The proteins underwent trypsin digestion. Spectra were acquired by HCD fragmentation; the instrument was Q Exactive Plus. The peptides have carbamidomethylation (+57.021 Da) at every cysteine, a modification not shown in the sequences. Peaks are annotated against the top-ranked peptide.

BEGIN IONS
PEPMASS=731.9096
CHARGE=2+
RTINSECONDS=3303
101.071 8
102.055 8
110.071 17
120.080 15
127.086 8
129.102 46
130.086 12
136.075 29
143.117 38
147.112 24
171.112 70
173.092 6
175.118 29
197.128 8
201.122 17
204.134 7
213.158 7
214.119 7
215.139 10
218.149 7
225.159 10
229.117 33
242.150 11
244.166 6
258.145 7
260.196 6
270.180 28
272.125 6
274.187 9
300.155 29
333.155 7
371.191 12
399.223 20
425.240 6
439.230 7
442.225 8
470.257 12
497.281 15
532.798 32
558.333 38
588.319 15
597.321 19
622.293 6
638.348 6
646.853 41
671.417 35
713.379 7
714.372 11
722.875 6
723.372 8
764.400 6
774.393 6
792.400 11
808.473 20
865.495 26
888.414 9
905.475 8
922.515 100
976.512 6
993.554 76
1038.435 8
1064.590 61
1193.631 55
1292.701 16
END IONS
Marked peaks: 175.118 [y1] | 274.187 [y2] | 558.333 [y5] | 671.417 [y6] | 808.473 [y7] | 865.495 [y8] | 922.515 [y9] | 993.554 [y10] | 497.281 [y10^2] | 1064.590 [y11] | 532.798 [y11^2] | 1193.631 [y12] | 597.321 [y12^2] | 1292.701 [y13] | 646.853 [y13^2] | 171.112 [b2] | 270.180 [b3] | 399.223 [b4] | 470.257 [b5] | 792.400 [b9] | 905.475 [b10] | 588.319 [y12-H2O^2] | 143.117 [a2] | 764.400 [a9] | 201.122 [internal-VE-CO] | 229.117 [internal-VE] | 300.155 [internal-VEA] | 371.191 [internal-VEAA] | 101.071 [imm(Q)] | 102.055 [imm(E)] | 110.071 [imm(H)]
Ranked matches:
1) AVVEAAGGHLGQVVR, 0.99
Cleavages seen: 11 of 14
Precursor neutral mass: 1461.805 Da
Stretches of unproven order: A1-V2, G11-V13